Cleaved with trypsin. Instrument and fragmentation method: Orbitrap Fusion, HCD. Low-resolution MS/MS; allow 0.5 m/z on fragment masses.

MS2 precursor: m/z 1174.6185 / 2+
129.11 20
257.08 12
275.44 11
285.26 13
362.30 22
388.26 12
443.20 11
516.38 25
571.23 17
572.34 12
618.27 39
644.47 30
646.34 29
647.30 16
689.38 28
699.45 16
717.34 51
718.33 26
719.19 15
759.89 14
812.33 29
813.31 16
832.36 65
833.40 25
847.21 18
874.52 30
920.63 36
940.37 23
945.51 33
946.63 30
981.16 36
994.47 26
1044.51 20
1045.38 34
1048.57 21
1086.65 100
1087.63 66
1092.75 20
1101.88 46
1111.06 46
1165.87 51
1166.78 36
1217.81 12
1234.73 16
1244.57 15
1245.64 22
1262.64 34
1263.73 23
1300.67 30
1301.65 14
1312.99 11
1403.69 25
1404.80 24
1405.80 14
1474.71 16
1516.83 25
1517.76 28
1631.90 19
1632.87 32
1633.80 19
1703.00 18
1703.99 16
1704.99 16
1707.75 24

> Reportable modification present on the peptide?
No, none to report.

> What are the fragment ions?
y(3)+ +IKK at 388.26; y(4)+ +Q at 516.38; y(5)+ +K at 644.47; y(7)+ +TE at 874.52; y(9)+ +PD at 1086.65; y(11)+ +TL at 1300.67; y(12)+ +C at 1403.69; y(13)+ +I at 1516.83; y(14)+ +D at 1631.90; y(15)+ +A at 1703.00; y(16)++ +H at 920.63; y(17)++ +F at 994.47; y(18)++ +T at 1044.51; b(3)+ +LFT at 362.30; b(5)+ +FH at 646.34; b(6)+ +A at 717.34; b(7)+ +D at 832.36; b(8)+ +I at 945.51; b(9)+ +C at 1048.57; b(11)+ +TL at 1262.64; b(13)+ +PD at 1474.71; b(17)++ at 981.16; b(19)++ +IK at 1101.88; y(1)-H2O+ at 129.11; b(6)-H2O+ at 699.45; b(11)-H2O+ at 1244.57; a(5)+ at 618.27; a(6)+ at 689.38; parent-H2O++ at 1165.87; b(5)+ isotope at 647.30; b(6)+ isotope at 718.33; b(7)+ isotope at 833.40; y(9)+ isotope at 1087.63; b(11)+ isotope at 1263.73; y(11)+ isotope at 1301.65; y(12)+ isotope at 1404.80; y(13)+ isotope at 1517.76; y(15)+ isotope at 1703.99

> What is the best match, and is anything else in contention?
LFTFHADICTLPDTEKQIKK, probability 0.99